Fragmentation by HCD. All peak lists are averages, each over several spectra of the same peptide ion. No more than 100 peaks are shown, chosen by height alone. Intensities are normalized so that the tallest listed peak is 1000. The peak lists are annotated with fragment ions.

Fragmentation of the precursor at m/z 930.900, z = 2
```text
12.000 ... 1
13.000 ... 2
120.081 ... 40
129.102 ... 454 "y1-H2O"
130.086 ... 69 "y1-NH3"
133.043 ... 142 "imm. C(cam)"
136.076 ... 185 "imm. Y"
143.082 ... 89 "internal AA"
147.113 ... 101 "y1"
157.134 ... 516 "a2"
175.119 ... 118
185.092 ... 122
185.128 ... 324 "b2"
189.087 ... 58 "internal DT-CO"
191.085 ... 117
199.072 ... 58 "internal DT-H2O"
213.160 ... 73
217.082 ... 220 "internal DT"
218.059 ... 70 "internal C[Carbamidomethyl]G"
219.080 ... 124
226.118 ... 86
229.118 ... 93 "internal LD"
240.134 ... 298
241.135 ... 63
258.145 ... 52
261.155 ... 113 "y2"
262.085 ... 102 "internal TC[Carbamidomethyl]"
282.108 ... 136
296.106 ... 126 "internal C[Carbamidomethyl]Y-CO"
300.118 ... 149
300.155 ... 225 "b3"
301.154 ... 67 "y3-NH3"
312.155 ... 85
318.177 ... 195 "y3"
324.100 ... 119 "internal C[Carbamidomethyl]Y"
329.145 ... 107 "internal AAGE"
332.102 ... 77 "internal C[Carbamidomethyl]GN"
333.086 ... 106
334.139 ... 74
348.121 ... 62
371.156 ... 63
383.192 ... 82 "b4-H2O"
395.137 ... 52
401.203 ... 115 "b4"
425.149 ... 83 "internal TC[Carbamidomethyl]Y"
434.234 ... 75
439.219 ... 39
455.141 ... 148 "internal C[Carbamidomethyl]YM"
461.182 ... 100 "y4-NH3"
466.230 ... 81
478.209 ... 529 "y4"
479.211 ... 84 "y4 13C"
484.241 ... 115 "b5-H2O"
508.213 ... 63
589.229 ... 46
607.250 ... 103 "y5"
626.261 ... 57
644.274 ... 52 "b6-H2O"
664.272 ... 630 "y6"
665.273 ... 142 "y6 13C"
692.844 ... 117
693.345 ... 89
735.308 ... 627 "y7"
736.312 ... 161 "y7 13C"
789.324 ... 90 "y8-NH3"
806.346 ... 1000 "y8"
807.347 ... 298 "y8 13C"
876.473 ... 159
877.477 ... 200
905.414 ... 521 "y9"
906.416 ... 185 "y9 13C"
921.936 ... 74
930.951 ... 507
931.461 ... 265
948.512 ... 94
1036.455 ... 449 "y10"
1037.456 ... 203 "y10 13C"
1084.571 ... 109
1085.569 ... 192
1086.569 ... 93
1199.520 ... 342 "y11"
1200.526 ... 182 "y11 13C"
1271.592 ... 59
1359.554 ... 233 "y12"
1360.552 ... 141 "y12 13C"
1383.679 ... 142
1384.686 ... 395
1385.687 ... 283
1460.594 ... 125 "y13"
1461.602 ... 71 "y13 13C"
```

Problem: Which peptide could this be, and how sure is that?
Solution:
  ALDTTC[Carbamidomethyl]YMVAAGEC[Carbamidomethyl]GNK (99%)

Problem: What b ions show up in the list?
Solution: b2, b3 and b4.

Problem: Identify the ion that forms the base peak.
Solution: m/z 806.346 is assigned as y8, that is, the last 8 residues (AAGECGNK), charge 1+.